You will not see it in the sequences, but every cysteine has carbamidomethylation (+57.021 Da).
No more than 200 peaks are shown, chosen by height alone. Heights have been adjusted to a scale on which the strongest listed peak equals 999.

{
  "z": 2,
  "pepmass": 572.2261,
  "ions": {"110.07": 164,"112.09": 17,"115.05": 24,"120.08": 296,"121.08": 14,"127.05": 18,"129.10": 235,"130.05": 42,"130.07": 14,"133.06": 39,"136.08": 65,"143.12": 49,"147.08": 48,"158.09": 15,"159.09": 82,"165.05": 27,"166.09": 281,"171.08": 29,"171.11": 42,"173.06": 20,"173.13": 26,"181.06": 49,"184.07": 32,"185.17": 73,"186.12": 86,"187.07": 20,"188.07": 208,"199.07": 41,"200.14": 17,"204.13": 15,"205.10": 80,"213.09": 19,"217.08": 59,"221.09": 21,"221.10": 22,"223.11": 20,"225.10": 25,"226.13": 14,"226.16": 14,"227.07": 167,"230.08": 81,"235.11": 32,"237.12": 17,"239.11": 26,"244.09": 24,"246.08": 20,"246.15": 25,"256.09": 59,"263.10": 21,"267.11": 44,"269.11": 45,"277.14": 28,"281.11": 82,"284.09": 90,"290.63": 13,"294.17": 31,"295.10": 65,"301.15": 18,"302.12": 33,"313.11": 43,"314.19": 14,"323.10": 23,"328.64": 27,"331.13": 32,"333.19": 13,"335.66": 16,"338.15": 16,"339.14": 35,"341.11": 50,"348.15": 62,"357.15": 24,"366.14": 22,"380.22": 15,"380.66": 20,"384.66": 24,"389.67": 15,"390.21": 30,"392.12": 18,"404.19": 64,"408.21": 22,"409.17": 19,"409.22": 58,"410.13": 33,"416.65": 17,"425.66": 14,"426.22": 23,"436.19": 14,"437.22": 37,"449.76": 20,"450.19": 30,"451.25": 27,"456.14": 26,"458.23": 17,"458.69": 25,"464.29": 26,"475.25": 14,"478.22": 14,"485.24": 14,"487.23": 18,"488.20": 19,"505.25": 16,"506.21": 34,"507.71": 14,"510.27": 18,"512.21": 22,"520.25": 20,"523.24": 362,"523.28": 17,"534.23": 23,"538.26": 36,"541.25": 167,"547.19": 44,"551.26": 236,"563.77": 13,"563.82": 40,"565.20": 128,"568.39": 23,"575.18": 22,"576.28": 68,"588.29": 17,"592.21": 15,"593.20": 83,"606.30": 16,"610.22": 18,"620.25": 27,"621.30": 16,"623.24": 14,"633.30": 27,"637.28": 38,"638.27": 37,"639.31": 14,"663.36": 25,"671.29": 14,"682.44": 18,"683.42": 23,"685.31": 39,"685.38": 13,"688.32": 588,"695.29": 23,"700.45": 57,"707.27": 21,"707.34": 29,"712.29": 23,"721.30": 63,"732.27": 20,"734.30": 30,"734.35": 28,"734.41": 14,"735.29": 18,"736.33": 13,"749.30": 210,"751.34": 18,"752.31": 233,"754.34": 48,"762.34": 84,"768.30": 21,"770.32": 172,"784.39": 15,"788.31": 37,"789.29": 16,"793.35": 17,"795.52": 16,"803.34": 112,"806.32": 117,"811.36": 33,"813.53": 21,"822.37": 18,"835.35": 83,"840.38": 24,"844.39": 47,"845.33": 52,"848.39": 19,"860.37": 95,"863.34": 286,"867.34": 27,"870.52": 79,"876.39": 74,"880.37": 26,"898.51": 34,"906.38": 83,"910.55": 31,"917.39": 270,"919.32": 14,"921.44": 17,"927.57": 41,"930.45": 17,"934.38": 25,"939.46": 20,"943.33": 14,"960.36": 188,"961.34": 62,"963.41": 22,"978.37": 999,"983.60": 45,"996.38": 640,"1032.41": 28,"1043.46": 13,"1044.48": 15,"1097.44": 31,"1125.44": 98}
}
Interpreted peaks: 166.09 -> y1; 281.11 -> y2; 551.26 -> y5; 688.32 -> y6; 803.34 -> y7; 860.37 -> y8; 917.39 -> y9; 1032.41 -> y10; 227.07 -> b2; 284.09 -> b3; 341.11 -> b4; 456.14 -> b5; 593.20 -> b6; 749.30 -> b7; 806.32 -> b8; 863.34 -> b9; 978.37 -> b10; 263.10 -> y2-18; 534.23 -> y5-17; 671.29 -> y6-17; 335.66 -> y6-18(2+); 450.19 -> y9-18(2+); 507.71 -> y10-18(2+); 323.10 -> b4-18; 575.18 -> b6-18; 732.27 -> b7-17; 366.14 -> b7-18(2+); 788.31 -> b8-18; 789.29 -> b8-17; 845.33 -> b9-18; 960.36 -> b10-18; 961.34 -> b10-17; 199.07 -> a2; 256.09 -> a3; 313.11 -> a4; 565.20 -> a6; 721.30 -> a7; 835.35 -> a9; 115.05 -> int. GG; 173.06 -> int. DG; 230.08 -> int. DGG; 294.17 -> int. HR; 408.21 -> int. HRGG; 110.07 -> immonium H; 112.09 -> immonium R-17; 120.08 -> immonium F; 121.08 -> immonium F iso1
Possible identities: {"(pyro)-QDGGDHRGGDF": "99%"}
Mods: cyclisation to pyroglutamate on the N-terminus; Formula: C46H62N16O19; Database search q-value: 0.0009; Organism: Caenorhabditis elegans; Observed mass: 1142.438 Da

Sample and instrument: Source organism: Caenorhabditis elegans. The digesting enzyme was chymotrypsin.